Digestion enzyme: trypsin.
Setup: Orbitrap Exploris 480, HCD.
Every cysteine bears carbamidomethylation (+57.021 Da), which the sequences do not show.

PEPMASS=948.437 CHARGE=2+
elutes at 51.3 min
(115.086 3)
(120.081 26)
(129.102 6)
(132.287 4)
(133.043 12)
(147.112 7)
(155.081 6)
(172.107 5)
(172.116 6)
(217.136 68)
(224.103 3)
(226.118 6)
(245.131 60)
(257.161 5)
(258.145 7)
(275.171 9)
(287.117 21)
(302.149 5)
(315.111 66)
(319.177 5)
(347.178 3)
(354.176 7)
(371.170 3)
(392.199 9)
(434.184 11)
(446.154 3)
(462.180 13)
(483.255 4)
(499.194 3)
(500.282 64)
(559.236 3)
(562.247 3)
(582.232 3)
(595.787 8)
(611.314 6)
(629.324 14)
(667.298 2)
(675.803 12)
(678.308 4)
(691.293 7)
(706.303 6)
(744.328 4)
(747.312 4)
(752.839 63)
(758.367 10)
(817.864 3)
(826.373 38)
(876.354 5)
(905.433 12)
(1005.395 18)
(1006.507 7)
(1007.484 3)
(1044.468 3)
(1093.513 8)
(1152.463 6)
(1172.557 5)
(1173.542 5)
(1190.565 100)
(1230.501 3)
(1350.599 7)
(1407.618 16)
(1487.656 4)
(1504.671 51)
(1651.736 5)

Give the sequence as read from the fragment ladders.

Precursor at m/z 948.437 and 2+, hence neutral mass 1894.859 Da.

y-ion ladder, read starting at the C-terminus, from H2O plus a proton (19.018):
y1 147.112: +128.094 = K
y2 275.171: +128.059 = Q
y4 500.282: +225.111 = a gap that could be P + Q
y5 629.324: +129.042 = E
y6 758.367: +129.043 = E
y7 905.433: +147.066 = F
y9 1093.513: +188.080 = a gap that could be G + M, or S + T
y10 1190.565: +97.052 = P
y11 1350.599: +160.034 = C(+57.02)
y12 1407.618: +57.019 = G
y13 1504.671: +97.053 = P
y14 1651.736: +147.065 = F
From: last y ion; to: whole peptide (MH+); difference: 244.13 = a gap that could be F + P, or L/I + M

b ladder, starting at 1.007 for a proton, read from the N-terminus:
b2 245.131: +244.124 = a gap that could be F + P, or L/I + M
b3 392.199: +147.068 = F
b ion 706.303: +314.104 = a gap, left open

Putting the steps together: [244.124 Da]FPGCP[188.080 Da]FEE[225.111 Da]QK. This is not a full sequence.

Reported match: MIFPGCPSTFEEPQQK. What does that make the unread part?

244.124 = MI (calculated 244.125)
188.080 = ST (calculated 188.080)
225.111 = PQ (calculated 225.111)
The peptide's calculated mass is 1894.859 Da.

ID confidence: high, 99%
Fragment ions: 120.081 (imm. F), 129.102 (y(1)-H2O), 133.043 (imm. C(cam)), 147.112 (y(1)), 155.081 (internal PG), 217.136 (a(2)), 226.118 (internal PQ), 245.131 (b(2)), 257.161 (y(2)-H2O), 258.145 (y(2)-NH3), 275.171 (y(2)), 302.149 (internal FPG), 315.111 (internal PGC), 354.176 (internal PQQ), 392.199 (b(3)), 462.180 (internal FPGC), 483.255 (y(4)-NH3), 499.194 (internal PGCPS), 500.282 (y(4)), 562.247 (internal PSTFE), 595.787 (y(10)^2+), 611.314 (y(5)-H2O), 629.324 (y(5)), 675.803 (y(11)^2+), 678.308 (a(6)), 691.293 (internal PSTFEE), 706.303 (b(6)), 744.328 (y(13)-NH3^2+), 752.839 (y(13)^2+), 758.367 (y(6)), 817.864 (y(14)-NH3^2+), 826.373 (y(14)^2+), 905.433 (y(7)), 1093.513 (y(9)), 1172.557 (y(10)-H2O), 1173.542 (y(10)-NH3), 1190.565 (y(10)), 1350.599 (y(11)), 1407.618 (y(12)), 1487.656 (y(13)-NH3), 1504.671 (y(13)), 1651.736 (y(14))